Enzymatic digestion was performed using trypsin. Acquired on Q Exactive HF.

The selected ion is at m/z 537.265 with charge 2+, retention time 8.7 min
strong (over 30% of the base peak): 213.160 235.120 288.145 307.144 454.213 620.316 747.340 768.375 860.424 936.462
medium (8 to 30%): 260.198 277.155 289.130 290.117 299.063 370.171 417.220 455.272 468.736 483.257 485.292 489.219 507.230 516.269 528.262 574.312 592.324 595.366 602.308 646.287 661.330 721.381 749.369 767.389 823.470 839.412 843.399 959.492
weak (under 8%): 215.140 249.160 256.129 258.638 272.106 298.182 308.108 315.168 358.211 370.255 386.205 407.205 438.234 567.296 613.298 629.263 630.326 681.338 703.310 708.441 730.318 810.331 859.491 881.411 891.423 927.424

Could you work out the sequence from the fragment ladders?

The precursor sits at m/z 537.265 with charge 2+, so the neutral mass is 1072.515 Da.

y-ion series, C-terminus onward, starting at 19.018 (water plus a proton):
y2 307.144: +288.126 = a gap (could be C(+57.02) + K, in either order)
y3 454.213: +147.069 = F
y4 567.296: +113.083 = L/I
y5 681.338: +114.042 = N
y6 768.375: +87.037 = S
y7 839.412: +71.037 = A
y8 936.462: +97.050 = P
Whole peptide (MH+) minus the last y ion: 137.06 = H

b series (read from the N-terminus; start 1.007, a proton):
b2 235.120: +234.113 = a gap (could be A + Y, or F + S, or H + P, in either order)
b 507.230: +272.110 = residues left unassigned
b 620.316: +113.086 = L/I
b 767.389: +147.073 = F
b 927.424: +160.035 = C(+57.02)
Interval from the last b ion to the full peptide (MH+ less H2O): 128.09 = K

The peptide matched here is HPASNIFC(cam)K; its mass is calculated as 1072.512 Da. The masses do not tell L from I, so that choice is not read from the ladders.

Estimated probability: 99%
Interpreted peaks: 307.144 y2, 454.213 y3, 567.296 y4, 681.338 y5, 768.375 y6, 839.412 y7, 936.462 y8, 468.736 y8^2, 235.120 b2, 507.230 b5, 620.316 b6, 767.389 b7, 927.424 b8, 290.117 y2-17, 288.145 b3-18, 489.219 b5-18, 602.308 b6-18, 749.369 b7-18, 592.324 a6, 528.262 prec-18^2, 256.129 internal-PAS, 308.108 internal-FC(cam), 315.168 internal-SNI, 370.171 internal-PASN, 386.205 internal-ASNI, 483.257 internal-PASNI, 630.326 internal-PASNIF
Likely interfering peptide: IVITNDQNR [z=2] - 213.160 b2, 417.220 y3, 747.340 y6, 860.424 y7, 959.492 y8